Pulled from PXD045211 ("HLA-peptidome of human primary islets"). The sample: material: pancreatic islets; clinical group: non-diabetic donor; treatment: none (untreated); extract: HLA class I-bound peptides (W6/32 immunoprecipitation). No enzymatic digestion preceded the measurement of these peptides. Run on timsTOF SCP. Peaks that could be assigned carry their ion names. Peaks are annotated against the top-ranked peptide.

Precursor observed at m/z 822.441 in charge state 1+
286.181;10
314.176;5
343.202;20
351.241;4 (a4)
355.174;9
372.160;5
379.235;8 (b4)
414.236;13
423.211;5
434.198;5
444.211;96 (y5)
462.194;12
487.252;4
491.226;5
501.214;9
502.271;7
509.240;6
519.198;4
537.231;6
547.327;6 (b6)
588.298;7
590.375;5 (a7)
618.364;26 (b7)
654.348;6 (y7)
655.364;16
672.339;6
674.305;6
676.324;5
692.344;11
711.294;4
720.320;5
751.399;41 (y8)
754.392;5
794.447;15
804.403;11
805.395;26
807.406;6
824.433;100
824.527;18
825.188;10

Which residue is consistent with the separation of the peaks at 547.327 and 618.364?
A residue mass of 71.037, that of alanine (A), matches the observed gap of 71.037.

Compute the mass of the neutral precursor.
First m/z − 1.00728, then × 1: 821.434 Da.

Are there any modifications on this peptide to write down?
Modifications to report: none.

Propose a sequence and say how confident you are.
APPLPAADA
ID confidence: almost certain

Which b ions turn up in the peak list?
b4, b6 and b7.

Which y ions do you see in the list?
y5, y7 and y8.

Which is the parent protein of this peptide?
BOS complex subunit NCLN (NCLN, Q969V3), residues 34 to 42.